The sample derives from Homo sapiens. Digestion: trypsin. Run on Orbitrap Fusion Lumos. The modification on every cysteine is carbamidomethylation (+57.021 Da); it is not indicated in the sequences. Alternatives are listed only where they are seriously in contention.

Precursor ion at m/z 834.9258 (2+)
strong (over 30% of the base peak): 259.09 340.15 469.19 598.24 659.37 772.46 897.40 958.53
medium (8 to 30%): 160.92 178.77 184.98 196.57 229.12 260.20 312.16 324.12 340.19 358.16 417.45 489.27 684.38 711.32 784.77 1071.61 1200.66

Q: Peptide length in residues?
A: 14 residues long.

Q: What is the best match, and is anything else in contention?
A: (pyro)-QEVEELWIGLNDLK
How sure: 99%

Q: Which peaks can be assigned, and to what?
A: {"260.20": "y2 +LK", "489.27": "y4 +ND", "659.37": "y6 +GL", "772.46": "y7 +I", "958.53": "y8 +W", "1071.61": "y9 +L", "1200.66": "y10 +E", "340.15": "b3 +(pyro)-QEV", "469.19": "b4 +E", "598.24": "b5 +E", "711.32": "b6 +L", "897.40": "b7 +W", "312.16": "a3", "229.12": "int. EV", "259.09": "int. EE"}

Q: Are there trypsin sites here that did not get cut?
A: None were missed.

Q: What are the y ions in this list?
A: y2, y4, y6, y7, y8, y9 and y10.